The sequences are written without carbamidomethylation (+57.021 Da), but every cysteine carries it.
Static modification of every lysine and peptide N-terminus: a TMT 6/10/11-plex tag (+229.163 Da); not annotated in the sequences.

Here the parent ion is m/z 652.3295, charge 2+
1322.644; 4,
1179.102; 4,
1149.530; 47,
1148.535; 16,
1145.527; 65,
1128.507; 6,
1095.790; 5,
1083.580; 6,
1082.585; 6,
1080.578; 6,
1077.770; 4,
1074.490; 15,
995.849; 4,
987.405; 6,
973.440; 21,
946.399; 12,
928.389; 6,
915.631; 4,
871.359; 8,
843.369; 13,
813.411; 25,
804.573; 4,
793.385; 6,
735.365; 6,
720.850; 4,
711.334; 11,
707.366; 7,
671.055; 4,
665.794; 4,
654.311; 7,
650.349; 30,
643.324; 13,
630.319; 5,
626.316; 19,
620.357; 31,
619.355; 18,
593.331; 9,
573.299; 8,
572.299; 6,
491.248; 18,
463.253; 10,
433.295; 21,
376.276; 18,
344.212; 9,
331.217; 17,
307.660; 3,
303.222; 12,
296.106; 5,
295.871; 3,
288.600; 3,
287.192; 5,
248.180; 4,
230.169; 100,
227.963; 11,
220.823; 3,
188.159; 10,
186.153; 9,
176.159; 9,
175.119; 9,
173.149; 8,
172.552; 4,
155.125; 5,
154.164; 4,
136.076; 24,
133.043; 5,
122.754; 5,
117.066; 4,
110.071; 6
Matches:
* TCYGCGK (prob. 0.99)
Calculated monoisotopic mass: 1302.6466 Da; Mass error: -1.7 ppm; Matched intensity: 47%; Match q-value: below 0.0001; Protein match: CCHC-type zinc finger nucleic acid binding protein (CNBP, Q8T8R1); Organism: Drosophila melanogaster; Order taken from the database: none
Peak identities: 230.169 = cleaved tag, 650.349 = y4, 813.411 = y5, 136.076 = imm Y, 973.440 = y6, 433.295 = y2, 626.316 = a3, 491.248 = b2, 376.276 = y1, 331.217 = b1, 643.324 = prec-H2O^2+, 843.369 = a5, 303.222 = a1, 711.334 = b4, 463.253 = a2, 593.331 = y3, 871.359 = b5, 654.311 = b3, 928.389 = b6, 133.043 = imm C(cam)

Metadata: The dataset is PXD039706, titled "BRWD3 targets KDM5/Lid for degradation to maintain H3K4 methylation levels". The sample analysed here came from Drosophila melanogaster. Sample conditions: material: embryos; time: 18-24 h after egg laying; extract: anti-HA immunoprecipitation; mixed conditions: BRWD3-HA IP and Oregon-R control IP, 3 replicates each. enzyme=trypsin. Acquisition details: instrument Orbitrap Fusion, fragmentation HCD.